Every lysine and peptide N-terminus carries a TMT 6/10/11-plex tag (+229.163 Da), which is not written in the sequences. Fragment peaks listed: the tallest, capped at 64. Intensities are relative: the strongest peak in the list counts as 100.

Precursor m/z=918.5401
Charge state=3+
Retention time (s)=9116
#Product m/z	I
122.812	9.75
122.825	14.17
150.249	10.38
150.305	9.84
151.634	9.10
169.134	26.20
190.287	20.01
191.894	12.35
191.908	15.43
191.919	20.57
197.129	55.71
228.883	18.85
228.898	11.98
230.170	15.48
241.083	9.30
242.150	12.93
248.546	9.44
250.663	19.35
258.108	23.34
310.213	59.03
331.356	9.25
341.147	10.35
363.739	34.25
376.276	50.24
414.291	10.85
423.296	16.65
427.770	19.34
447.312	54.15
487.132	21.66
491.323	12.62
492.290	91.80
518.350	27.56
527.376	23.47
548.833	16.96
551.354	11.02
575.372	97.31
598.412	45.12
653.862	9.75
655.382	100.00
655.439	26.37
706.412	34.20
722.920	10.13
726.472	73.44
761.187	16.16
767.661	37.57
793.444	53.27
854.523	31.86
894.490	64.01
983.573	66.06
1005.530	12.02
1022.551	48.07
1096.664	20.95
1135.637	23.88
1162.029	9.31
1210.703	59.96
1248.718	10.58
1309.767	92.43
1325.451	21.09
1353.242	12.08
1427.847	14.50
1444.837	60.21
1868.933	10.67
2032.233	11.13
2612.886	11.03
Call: AILAGAQELNVPVIIQTSMGAAK
Confidence: 0.99
Could also be: none close
Backbone bonds with an ion: 20 of 22
From protein: Class II fructose-1,6-bisphosphate aldolase (fba, A0A0D6UFA6)
Residues whose order the peaks leave open: A1-I2, P12-V13
Fragment ions: [(169.134, "int VP-CO"), (197.129, "int VP"), (230.170, "cleaved tag"), (242.150, "int IQ"), (258.108, "int QE"), (310.213, "int PVI"), (376.276, "y1"), (414.291, "b2"), (423.296, "int PVII"), (447.312, "y2"), (518.350, "y3"), (527.376, "b3"), (551.354, "int PVIIQ"), (575.372, "y4"), (598.412, "b4"), (655.439, "b5"), (706.412, "y5"), (722.920, "y12²⁺"), (726.472, "b6"), (793.444, "y6"), (854.523, "b7"), (894.490, "y7"), (983.573, "b8"), (1005.530, "y8-NH3"), (1022.551, "y8"), (1096.664, "b9"), (1135.637, "y9"), (1210.703, "b10"), (1248.718, "y10"), (1309.767, "b11"), (1444.837, "y12")]

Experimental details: Species of origin: Lacticaseibacillus rhamnosus. The study compares the proteomes of naturally secreted extracellular vesicles (EVs) and artificially generated cell-derived vesicles (CDVs) from a water kefir isolate of Lactobacillus rhamnosus. The vesicle types were also compared in antioxidant and anti-inflammatory cell assays. Six samples were TMT 6-plex labelled and pooled into one LC-MS/MS run. Recorded for this sample: strain: BS-Pro-8 (KCTC 15876BP); material: bacterial vesicles (extracellular vesicles and cell-derived vesicles, pooled); method: TMT 6-plex, nano-LC C18, Orbitrap Exploris 480; tmt channels: extracellular vesicles and cell-derived vesicles. Proteins were subjected to digestion with trypsin. Ion dissociation was performed by HCD.